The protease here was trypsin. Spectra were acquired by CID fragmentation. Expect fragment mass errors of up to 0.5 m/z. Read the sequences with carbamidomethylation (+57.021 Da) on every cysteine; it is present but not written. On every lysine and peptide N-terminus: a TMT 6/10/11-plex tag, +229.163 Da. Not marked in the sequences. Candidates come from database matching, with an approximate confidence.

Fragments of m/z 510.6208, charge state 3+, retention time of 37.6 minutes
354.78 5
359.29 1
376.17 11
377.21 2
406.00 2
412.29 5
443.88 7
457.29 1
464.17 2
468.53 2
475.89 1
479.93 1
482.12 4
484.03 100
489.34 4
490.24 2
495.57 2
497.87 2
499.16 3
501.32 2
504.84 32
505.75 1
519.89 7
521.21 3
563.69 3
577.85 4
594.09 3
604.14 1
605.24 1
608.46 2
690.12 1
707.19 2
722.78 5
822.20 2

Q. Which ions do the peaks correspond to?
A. y1 +K at 376.17; y2 +I at 489.34; b4++ at 354.78; b6++ +DW[+31.9898] at 521.21; b7++ +I at 577.85; parent-H2O+++ at 504.84; y1 13C at 377.21; y2 13C at 490.24

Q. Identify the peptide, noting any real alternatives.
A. LNHNDW[+31.9898]IK, probability 90%